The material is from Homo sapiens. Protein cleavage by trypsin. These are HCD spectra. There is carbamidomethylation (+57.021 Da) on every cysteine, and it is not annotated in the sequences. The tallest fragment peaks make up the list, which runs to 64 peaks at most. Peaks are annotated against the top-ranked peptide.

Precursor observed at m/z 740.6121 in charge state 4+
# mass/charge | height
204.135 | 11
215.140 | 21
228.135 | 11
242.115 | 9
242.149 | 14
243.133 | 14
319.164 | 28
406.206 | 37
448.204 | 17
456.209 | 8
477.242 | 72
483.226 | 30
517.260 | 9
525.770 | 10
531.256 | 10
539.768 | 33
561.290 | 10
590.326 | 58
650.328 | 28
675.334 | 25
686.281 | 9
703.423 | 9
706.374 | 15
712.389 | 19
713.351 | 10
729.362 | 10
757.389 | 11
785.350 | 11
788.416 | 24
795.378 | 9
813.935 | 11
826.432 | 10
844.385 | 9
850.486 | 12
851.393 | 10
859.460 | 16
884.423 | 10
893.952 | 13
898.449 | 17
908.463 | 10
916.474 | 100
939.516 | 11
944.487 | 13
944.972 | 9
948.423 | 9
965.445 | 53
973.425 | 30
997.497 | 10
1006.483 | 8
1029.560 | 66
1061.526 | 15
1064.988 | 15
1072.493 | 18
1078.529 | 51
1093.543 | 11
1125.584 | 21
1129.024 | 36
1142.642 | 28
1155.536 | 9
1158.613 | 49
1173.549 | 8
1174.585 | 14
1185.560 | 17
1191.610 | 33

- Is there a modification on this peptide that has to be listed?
  No, none.

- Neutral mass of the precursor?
  In daltons, 2958.419, from (m/z − 1.00728) × 4.

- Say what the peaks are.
  406.21 y4, 477.24 y5 +A, 590.33 y6 +L, 1158.61 y11, 757.39 y14^2 +AFH, 813.94 y15^2 +L, 893.95 y16^2 +C, 215.14 b2 +TL, 729.36 b6, 844.39 b7 +D, 973.43 b8 +E, 1072.49 b9 +V, 1173.55 b10 +T, 1064.99 b18^2, 1129.02 b19^2 +Q, 1185.56 b20^2 +I, 1155.54 b10-H2O, 456.21 int PTEQ

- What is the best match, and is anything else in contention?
  TLYDHVDEVTCLAFHPTEQILASGSR, 99%
Probable second peptide in the scan: GHLDNISNNLLIGAINIENGK, charge 3, m/z 740.39; its peaks: 204.14 y2, 650.33 b6, 965.45 b9, 1078.53 b10, 1191.61 b11